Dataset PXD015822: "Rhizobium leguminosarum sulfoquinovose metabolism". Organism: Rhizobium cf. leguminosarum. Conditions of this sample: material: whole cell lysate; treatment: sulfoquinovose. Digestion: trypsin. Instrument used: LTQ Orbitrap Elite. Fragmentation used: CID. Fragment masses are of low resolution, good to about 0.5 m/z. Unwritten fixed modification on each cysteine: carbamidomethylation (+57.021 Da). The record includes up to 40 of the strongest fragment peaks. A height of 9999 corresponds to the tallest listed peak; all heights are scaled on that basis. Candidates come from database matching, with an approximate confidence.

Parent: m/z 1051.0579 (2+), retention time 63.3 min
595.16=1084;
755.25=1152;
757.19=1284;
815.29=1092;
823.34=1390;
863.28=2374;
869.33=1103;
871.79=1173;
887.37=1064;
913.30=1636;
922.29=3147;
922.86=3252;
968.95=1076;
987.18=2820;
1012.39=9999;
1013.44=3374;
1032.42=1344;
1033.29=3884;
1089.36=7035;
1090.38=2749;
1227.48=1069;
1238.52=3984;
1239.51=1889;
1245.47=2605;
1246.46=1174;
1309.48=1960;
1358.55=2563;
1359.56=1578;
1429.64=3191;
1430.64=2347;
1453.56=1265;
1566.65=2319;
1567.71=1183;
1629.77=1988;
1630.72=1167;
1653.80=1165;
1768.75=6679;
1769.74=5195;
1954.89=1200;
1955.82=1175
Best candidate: AGETISLALRPEAGSLSDSVK
Conf.: very strong, 99%
PTMs: none
Precursor error: -2.4 ppm
Explained intensity: 83%
Bond coverage: 15 of 20
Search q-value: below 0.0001
Measured neutral mass: 2100.101 Da
Order taken from the database: A1-G2, S6-L7, P11-E12, G14-S15, S19-V20
Ions assigned: 863.28 is y9 | 1089.36 is y11 | 1245.47 is y12 | 1358.55 is y13 | 1429.64 is y14 | 1629.77 is y16 | 815.29 is y16²⁺ | 871.79 is y17²⁺ | 922.86 is y18²⁺ | 987.18 is y19²⁺ | 1012.39 is b10 | 1238.52 is b12 | 1309.48 is b13 | 1453.56 is b15 | 1566.65 is b16 | 1653.80 is b17 | 1768.75 is b18 | 1954.89 is b20 | 1227.48 is y12-H2O | 913.30 is y18-H2O²⁺ | 1013.44 is b10 M+1 | 1090.38 is y11 M+1 | 1239.51 is b12 M+1 | 1246.46 is y12 M+1 | 1359.56 is y13 M+1 | 1430.64 is y14 M+1 | 1567.71 is b16 M+1 | 1630.72 is y16 M+1 | 1769.74 is b18 M+1 | 1955.82 is b20 M+1